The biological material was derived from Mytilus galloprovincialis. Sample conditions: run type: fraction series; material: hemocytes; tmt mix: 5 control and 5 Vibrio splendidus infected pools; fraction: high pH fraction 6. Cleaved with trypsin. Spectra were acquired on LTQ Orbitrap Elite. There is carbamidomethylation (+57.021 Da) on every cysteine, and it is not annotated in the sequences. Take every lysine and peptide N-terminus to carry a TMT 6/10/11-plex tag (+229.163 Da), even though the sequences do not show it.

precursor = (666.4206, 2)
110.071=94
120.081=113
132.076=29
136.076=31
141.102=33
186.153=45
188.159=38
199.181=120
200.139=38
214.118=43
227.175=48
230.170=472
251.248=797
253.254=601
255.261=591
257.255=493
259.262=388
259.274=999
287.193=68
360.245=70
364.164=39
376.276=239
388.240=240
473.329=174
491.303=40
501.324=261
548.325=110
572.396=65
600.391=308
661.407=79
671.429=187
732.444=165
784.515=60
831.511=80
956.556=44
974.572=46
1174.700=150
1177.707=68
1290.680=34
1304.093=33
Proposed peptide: GTIVALGDK, 0.99
Modifications: only the fixed ones; Calculated monoisotopic mass: 1330.8226 Da; Matched intensity: 35%; Bond coverage: 8 of 8; Protein: Neurexin (MGAL_10B013425, A0A8B6FDZ2); Location: 548-556; Organism: Mytilus galloprovincialis; Observed mass: 1330.827 Da; Residues whose order the peaks leave open: none
Matched peaks: 230.170 -> intact tag, 287.193 -> b1, 360.245 -> a2, 376.276 -> y1, 388.240 -> b2, 473.329 -> a3, 491.303 -> y2, 501.324 -> b3, 548.325 -> y3, 572.396 -> a4, 600.391 -> b4, 661.407 -> y4, 671.429 -> b5, 732.444 -> y5, 784.515 -> b6, 831.511 -> y6, 956.556 -> b8